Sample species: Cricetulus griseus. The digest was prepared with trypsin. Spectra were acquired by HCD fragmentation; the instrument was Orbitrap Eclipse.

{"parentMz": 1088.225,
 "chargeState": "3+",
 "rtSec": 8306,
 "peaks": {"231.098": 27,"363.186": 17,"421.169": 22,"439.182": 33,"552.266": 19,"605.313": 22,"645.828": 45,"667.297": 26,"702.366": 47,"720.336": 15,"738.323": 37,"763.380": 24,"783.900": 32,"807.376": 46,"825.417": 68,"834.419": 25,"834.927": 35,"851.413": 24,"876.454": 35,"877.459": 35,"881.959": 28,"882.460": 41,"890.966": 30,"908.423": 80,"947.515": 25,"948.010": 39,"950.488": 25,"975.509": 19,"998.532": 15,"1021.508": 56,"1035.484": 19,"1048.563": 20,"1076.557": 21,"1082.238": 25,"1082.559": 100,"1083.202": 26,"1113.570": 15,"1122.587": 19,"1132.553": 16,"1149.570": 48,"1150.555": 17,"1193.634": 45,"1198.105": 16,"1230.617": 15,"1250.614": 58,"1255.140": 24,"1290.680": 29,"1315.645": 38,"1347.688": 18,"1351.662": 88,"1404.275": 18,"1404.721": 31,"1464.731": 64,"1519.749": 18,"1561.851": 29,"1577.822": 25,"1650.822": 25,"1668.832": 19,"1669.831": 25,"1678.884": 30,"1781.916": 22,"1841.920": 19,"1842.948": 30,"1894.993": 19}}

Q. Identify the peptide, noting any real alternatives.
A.
1. QPTELDALVFGHLYTILTTQLTSDELSEK (99%)

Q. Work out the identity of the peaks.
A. internal TE = 231.10; y3 = 363.19; b4-NH3 = 439.18; b5-NH3 = 552.27; y5 = 605.31; b12-H2O++ = 645.83; b6-NH3 = 667.30; b13-H2O++ = 702.37; y6 = 720.34; b7-NH3 = 738.32; b14-H2O++ = 783.90; y7 = 807.38; b15-H2O++ = 834.42; b15-NH3++ = 834.93; b8-NH3 = 851.41; b16-H2O++ = 890.97; y8 = 908.42; b17-H2O++ = 947.52; b17-NH3++ = 948.01; b9-NH3 = 950.49; b18-NH3++ = 998.53; y9 = 1021.51; b19-H2O++ = 1048.56; precursor-H2O+++ = 1082.24; precursor-NH3+++ = 1082.56; y10-NH3 = 1132.55; y10 = 1149.57; y21++ = 1198.11; y11 = 1250.61; y24++ = 1347.69; y12 = 1351.66; b13-NH3 = 1404.72; y13 = 1464.73; y14 = 1577.82; b15-NH3 = 1668.83; b15-NH3 iso1 = 1669.83; y15 = 1678.88; b16-NH3 = 1781.92; y16 = 1841.92; b17-NH3 = 1894.99

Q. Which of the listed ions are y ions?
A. y3, y5, y6, y7, y8, y9, y10, y11, y12, y13, y14, y15, y16, y21 and y24.

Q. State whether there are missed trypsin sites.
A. No.